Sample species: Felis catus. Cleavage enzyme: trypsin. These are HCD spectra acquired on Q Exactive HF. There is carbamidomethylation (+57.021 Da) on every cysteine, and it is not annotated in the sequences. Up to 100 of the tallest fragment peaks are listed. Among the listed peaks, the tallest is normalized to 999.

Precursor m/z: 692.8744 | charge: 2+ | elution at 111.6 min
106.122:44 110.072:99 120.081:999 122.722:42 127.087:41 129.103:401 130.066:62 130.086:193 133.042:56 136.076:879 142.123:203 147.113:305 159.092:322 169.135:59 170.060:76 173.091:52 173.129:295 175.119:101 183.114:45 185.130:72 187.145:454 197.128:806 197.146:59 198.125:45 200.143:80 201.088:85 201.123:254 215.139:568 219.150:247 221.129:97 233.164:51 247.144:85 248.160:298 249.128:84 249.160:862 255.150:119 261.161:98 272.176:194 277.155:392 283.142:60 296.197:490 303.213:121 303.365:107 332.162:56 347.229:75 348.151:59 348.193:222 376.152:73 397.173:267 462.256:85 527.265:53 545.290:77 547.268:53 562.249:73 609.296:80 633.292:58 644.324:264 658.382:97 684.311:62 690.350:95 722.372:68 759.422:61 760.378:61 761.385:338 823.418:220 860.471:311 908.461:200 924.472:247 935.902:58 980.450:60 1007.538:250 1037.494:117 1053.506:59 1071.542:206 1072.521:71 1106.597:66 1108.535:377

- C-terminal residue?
  Lysine (K)

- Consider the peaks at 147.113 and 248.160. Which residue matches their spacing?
  For a gap of 101.047, the match is threonine (T), with residue mass 101.048.

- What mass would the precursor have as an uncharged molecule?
  It comes to 1383.734 Da, via (m/z − 1.00728) × 2.

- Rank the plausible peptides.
  LTVFTTLM(ox)DVTK 99%

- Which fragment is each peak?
  147.11 (y1), 248.16 (y2), 347.23 (y3), 462.26 (y4), 609.30 (y5), 722.37 (y6), 823.42 (y7), 924.47 (y8), 1071.54 (y9), 215.14 (b2), 129.10 (y1-H2O), 130.09 (y1-NH3), 545.29 (y5-CH4SO), 658.38 (y6-CH4SO), 759.42 (y7-CH4SO), 860.47 (y8-CH4SO), 1007.54 (y9-CH4SO), 527.27 (y9-H2O^2), 197.13 (b2-H2O), 296.20 (b3-H2O), 187.15 (a2), 348.19 (int. TVF), 376.15 (int. LM(ox)D), 120.08 (imm(F))

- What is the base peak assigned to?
  The signal at m/z 120.081 is annotated imm(F): the immonium ion of phenylalanine.